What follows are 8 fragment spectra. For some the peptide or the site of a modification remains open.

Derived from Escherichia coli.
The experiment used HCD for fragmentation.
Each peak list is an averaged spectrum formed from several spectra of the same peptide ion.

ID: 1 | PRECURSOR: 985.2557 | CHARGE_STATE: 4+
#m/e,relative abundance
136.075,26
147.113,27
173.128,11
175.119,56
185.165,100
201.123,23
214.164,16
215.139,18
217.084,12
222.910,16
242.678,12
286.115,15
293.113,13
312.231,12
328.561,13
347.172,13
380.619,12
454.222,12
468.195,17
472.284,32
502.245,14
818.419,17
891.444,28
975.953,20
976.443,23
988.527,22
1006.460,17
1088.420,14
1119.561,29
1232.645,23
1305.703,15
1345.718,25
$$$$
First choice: VLVTGGSGYIGSHTC[+57.0215]VQLLQNGHDVIILDNLC[+57.0215]NSKR [60%]
Fragment matches:
185.165 → a2
175.119 → y1
1119.561 → y9
891.444 → y7
136.075 → Y immonium
1345.718 → y11
201.123 → VT internal
1232.645 → y10
1006.460 → y8
312.231 → b3
173.128 → VT-28 internal

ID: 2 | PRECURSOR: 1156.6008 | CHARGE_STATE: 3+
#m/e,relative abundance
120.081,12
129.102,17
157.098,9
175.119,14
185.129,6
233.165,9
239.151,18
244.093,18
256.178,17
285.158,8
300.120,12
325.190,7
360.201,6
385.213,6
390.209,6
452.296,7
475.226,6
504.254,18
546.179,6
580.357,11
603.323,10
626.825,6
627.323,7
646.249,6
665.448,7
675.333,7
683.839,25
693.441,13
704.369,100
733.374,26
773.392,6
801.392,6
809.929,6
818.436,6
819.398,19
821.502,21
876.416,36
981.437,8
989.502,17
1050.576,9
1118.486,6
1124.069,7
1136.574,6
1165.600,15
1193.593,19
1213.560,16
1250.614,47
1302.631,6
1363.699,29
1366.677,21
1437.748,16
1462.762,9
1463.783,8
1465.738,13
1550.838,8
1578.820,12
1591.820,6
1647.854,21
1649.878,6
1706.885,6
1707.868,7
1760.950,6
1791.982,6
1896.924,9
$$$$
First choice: VRPVQIQGGDDSN[+0.9840]VIGAIGGAVLGGFLGN[+0.9840]TVGGGTGR [99%]
Mods: deamidation on N13 and deamidation on N29; Chemical formula: C148H243N45O51
Fragment matches:
704.369 → y8
1250.614 → y14
876.416 → y10
1363.699 → y15
1647.854 → y19
821.502 → b7
1193.593 → y13
819.398 → y9
504.254 → y6
239.151 → b2-17
989.502 → y11
256.178 → b2
129.102 → VG-28 internal
1165.600 → b11
175.119 → y1
693.441 → b6
120.081 → b2-17^2+
580.357 → b5
603.323 → y7
1050.576 → b10
1462.762 → y16
157.098 → VG internal
1463.783 → y16 isotope
285.158 → GGAV internal
675.333 → b13-18^2+
452.296 → b4
325.190 → PVQ internal
665.448 → a6
627.323 → b12^2+ isotope
1707.868 → b17
185.129 → AI internal
390.209 → y4
1136.574 → y12
801.392 → y9-18
1760.950 → y20
385.213 → N[+0.9840]VIG internal
626.825 → b12^2+

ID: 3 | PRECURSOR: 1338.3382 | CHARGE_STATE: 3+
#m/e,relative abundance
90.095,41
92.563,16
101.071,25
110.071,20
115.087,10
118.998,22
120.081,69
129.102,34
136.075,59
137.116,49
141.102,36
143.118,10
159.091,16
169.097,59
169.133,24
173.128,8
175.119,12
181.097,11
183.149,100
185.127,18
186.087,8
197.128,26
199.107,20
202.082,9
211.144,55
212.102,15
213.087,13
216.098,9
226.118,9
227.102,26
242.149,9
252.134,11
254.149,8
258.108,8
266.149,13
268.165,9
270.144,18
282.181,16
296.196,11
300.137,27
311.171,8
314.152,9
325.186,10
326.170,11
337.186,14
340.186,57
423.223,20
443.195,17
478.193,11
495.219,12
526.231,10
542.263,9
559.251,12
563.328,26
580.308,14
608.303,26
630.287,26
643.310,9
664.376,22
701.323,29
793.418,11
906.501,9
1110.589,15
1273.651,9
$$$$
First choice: VCPIETPEGPNIGLINSLSVYAQTNEYGFLETPYRK [90%]
Mods: none; Chemical formula: C181H278N44O57S
Fragment matches:
120.081 → F immonium
136.075 → Y immonium
129.102 → y1-18
300.137 → b3
563.328 → y4
101.071 → Q immonium
664.376 → y5
1110.589 → y9
793.418 → y6
643.310 → b6
542.263 → b5
906.501 → y7
1273.651 → y10

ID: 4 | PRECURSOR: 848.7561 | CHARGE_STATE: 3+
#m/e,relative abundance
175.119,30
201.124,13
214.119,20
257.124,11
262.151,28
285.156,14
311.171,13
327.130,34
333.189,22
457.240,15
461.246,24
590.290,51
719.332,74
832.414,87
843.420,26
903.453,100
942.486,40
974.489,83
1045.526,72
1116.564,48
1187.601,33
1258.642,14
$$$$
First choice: VTQQN[+0.9840]ASLVQESAAAAAALEEQASR [99%]
Mods: deamidation on N5; Chemical formula: C104H174N32O42
Fragment matches:
903.453 → y8
832.414 → y7
974.489 → y9
719.332 → y6
1045.526 → y10
590.290 → y5
1116.564 → y11
942.486 → b9
1187.601 → y12
175.119 → y1
262.151 → y2
843.420 → b8
461.246 → y4
333.189 → y3
214.119 → AAA internal
457.240 → b4
285.156 → AAAA internal
1258.642 → y13
311.171 → b3-18
201.124 → b2
257.124 → QQ internal

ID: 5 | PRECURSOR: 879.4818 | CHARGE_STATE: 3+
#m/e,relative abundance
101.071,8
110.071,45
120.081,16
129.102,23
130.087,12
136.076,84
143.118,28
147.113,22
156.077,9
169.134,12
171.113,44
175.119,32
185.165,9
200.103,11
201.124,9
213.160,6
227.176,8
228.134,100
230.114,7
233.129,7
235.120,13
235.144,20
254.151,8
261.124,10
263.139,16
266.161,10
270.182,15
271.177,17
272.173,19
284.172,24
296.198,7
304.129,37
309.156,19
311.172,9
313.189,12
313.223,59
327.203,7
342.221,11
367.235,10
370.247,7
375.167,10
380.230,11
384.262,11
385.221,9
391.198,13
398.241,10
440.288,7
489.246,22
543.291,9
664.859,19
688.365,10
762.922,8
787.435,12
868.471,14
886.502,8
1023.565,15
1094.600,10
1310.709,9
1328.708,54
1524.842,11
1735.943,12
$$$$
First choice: VAGLVAAGVYPNPVPHAHVVTTTTHK [99%]
Mods: none; Chemical formula: C120H190N34O33
Fragment matches:
228.134 → b3
136.076 → Y immonium
1328.708 → y12
110.071 → H immonium
171.113 → b2
143.118 → a2
284.172 → y2
129.102 → y1-18
147.113 → y1
235.144 → VY-28 internal
664.859 → y12^2+
309.156 → PNP internal
263.139 → VY internal
1023.565 → y9
270.182 → GLV internal
868.471 → y16^2+
391.198 → AGVY internal
235.120 → PH internal
130.087 → y1-17
1735.943 → y16
787.435 → y7
200.103 → AAG internal
1524.842 → y14
261.124 → YP internal
375.167 → YPN internal
688.365 → y6
1094.600 → y10
266.161 → y2-18
185.165 → LV-28 internal
201.124 → VT internal
385.221 → y3
1310.709 → y12-18
311.172 → NPV internal
762.922 → y14^2+
886.502 → y8
440.288 → b5
233.129 → YP-28 internal
213.160 → LV internal

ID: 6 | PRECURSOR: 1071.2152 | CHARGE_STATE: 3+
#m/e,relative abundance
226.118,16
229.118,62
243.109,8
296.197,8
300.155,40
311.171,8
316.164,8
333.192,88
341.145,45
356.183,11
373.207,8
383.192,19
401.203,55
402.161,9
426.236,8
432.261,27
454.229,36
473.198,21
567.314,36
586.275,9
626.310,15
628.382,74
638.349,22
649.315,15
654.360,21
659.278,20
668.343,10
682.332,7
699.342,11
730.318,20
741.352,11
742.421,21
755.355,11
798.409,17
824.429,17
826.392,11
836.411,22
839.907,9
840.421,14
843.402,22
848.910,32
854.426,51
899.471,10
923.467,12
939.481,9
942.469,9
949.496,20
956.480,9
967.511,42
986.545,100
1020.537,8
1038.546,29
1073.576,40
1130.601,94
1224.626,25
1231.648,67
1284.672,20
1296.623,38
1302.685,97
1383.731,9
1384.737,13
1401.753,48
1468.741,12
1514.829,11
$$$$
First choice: VEATPQDIIAWTEGN[+0.9840]ALVATGSPFNPVVWK [99%]
Mods: deamidation on N15; Chemical formula: C148H223N35O45
Fragment matches:
986.545 → y8
1302.685 → y12
1130.601 → y10
333.192 → y2
628.382 → y5
1231.648 → y11
229.118 → b2
401.203 → b4
854.426 → b8
1401.753 → y13
341.145 → PQD internal
967.511 → b9
1073.576 → y9
300.155 → b3
567.314 → PQDII internal
454.229 → PQDI internal
1038.546 → b10
432.261 → y3
1224.626 → b11
836.411 → b8-18
638.349 → PQDIIA internal
742.421 → y6
654.360 → PFNPVV internal
949.496 → b9-18
1284.672 → y12-18
383.192 → b4-18
226.118 → PQ internal
626.310 → b6
1384.737 → y13-17
1514.829 → y14
1383.731 → y13-18
296.197 → PVV internal
311.171 → NPV internal
1020.537 → b10-18
373.207 → a4
316.164 → y2-17

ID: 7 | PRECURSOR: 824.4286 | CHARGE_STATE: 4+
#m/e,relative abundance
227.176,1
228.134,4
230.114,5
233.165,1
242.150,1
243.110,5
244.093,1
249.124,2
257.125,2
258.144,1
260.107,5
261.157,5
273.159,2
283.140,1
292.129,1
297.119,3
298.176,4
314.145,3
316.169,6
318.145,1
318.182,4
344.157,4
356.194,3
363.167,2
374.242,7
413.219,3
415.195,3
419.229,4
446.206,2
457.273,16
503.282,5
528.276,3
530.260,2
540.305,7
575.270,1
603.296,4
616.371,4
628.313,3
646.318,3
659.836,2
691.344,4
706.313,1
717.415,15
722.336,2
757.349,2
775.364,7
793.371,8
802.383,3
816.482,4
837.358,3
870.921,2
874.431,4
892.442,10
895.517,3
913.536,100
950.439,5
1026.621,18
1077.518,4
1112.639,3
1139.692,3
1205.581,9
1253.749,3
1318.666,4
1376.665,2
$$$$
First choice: VAFTGSTEVGQQIMQYATQN[+0.9840]IIPVTLELGGK [95%]
Mods: deamidation on N20; Chemical formula: C146H236N36O48S
Fragment matches:
913.536 → y9
1026.621 → y10
457.273 → y9^2+
717.415 → y7
892.442 → b9
1205.581 → b12
793.371 → b8
540.305 → PVTLE internal
374.242 → y4
775.364 → b8-18
260.107 → MQ internal
503.282 → y5
230.114 → TQ internal
261.157 → y3
874.431 → b9-18
298.176 → PVT internal
318.182 → b3
1077.518 → b11
1318.666 → b13
816.482 → y8
616.371 → y6
419.229 → b4
228.134 → LGG internal
646.318 → b7-18
413.219 → VGQQ internal
314.145 → GQQ internal
249.124 → FT internal
363.167 → QYA internal
257.125 → QQ internal
242.150 → QI internal
244.093 → QN[+0.9840] internal
292.129 → QY internal
227.176 → II internal

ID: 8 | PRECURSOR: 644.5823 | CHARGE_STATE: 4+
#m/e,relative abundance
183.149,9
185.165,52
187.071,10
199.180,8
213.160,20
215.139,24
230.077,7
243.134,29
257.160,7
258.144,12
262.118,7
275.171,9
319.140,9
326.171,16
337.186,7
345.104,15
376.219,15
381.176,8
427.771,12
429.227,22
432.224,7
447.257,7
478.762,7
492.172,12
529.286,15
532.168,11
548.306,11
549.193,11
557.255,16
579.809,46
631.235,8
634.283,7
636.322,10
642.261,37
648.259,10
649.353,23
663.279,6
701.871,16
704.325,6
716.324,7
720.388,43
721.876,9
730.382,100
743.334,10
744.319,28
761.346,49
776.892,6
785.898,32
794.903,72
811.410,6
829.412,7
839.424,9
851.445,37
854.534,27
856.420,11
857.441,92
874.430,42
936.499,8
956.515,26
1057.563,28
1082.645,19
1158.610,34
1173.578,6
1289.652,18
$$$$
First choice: VINDN[+0.9840]FGIIEGLMTTVHATTATQK [50%] / VIN[+0.9840]DNFGIIEGLMTTVHATTATQK [50%]
Same sequence; the site is what is uncertain.
Fragment matches for the leading candidate:
730.382 → y14^2+
857.441 → y8
794.903 → y15^2+
185.165 → a2
761.346 → b7
579.809 → y11^2+
720.388 → y7
874.430 → b8
851.445 → y16^2+
1158.610 → y11
785.898 → y15-18^2+
243.134 → IE internal
744.319 → b7-17
1057.563 → y10
956.515 → y9
215.139 → IE-28 internal
649.353 → y6
429.227 → y8^2+
213.160 → b2
1289.652 → y12
701.871 → y13^2+
557.255 → b5
376.219 → y3
529.286 → y10^2+
345.104 → NDN[+0.9840] internal
258.144 → y2-17
492.172 → NDN[+0.9840]F internal
548.306 → y5
856.420 → b8-18
636.322 → y12-18^2+
187.071 → EG internal
743.334 → b7-18
275.171 → y2
936.499 → y18^2+
447.257 → y4
257.160 → y2-18
478.762 → y9^2+
230.077 → ND internal
1173.578 → b11
704.325 → b6